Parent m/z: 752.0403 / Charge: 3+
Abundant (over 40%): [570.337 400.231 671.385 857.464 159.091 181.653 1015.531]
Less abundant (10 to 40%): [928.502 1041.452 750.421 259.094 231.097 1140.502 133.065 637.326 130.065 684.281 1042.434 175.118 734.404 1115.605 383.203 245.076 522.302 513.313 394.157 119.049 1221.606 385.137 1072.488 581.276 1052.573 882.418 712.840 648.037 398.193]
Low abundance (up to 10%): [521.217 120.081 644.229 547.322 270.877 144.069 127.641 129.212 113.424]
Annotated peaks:
175.118 y1 +R
400.231 y4 +PAG
513.313 y5 +I
570.337 y6 +G
671.385 y7 +T
857.464 y8 +W
928.502 y9 +A
1015.531 y10 +S
259.094 b2 +EE
1041.452 b10
1140.502 b11 +V
383.203 y4-NH3
231.097 a2
385.137 int GPDD
159.091 imm. W
Interpretation: EEVGPDDIADVVSAWTGIPAGR (99%)
Mods: none | Chemical formula: C98H152N26O35 | Share of listed intensity explained: 59% | Backbone bonds with an ion: 11 of 21 | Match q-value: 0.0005 | Source protein: Chaperone protein ClpB (clpB, P9WPD1) | Protein's organism: Mycobacterium tuberculosis

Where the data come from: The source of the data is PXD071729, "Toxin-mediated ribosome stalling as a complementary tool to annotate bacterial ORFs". The specimen is from Mycobacterium tuberculosis H37Rv. Protease: trypsin. Spectra were acquired on Orbitrap Eclipse.